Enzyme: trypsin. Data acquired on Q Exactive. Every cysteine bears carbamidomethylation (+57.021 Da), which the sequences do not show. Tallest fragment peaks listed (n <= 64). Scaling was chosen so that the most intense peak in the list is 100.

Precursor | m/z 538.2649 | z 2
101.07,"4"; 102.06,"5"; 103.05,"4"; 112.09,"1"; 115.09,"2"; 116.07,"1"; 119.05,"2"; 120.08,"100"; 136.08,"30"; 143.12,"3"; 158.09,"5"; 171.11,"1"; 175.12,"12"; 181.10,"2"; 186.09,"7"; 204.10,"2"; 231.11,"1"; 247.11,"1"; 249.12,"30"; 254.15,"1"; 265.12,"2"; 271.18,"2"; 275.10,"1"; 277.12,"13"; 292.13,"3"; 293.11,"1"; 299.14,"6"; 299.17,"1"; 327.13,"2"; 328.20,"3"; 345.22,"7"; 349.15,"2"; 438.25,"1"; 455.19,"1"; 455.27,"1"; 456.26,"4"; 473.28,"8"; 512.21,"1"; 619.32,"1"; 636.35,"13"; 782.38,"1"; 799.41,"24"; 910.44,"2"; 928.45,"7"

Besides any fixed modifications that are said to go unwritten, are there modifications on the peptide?
No, none.

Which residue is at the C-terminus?
It is arginine (R).

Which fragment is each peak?
mz,ion
175.12,y1 +R
345.22,y3 +GI
473.28,y4 +Q
636.35,y5 +Y
799.41,y6 +Y
928.45,y7 +E
277.12,b2 +FE
158.09,y1-NH3
271.18,y2-NH3
328.20,y3-NH3
455.27,y4-H2O
456.26,y4-NH3
619.32,y5-NH3
782.38,y6-NH3
910.44,y7-H2O
249.12,a2
143.12,internal GI-CO
171.11,internal GI
265.12,internal EY-CO
275.10,internal EY-H2O
292.13,internal YQ
293.11,internal EY
299.14,internal YY-CO
299.17,internal QGI
327.13,internal YY
349.15,internal YQG
455.19,internal YYQ
512.21,internal YYQG
101.07,imm Q
102.06,imm E
112.09,imm R-NH3
120.08,imm F
136.08,imm Y

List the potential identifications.
1) FEYYQGIR (0.99)

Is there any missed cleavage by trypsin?
No, none.

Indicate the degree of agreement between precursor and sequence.
That is an error of +1.7 ppm, since the calculated m/z is 538.2640.

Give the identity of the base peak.
m/z 120.08 is assigned as imm F, that is, the immonium ion of phenylalanine.

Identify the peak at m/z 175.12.
m/z 175.12: y1, the last residue (R), charge 1+.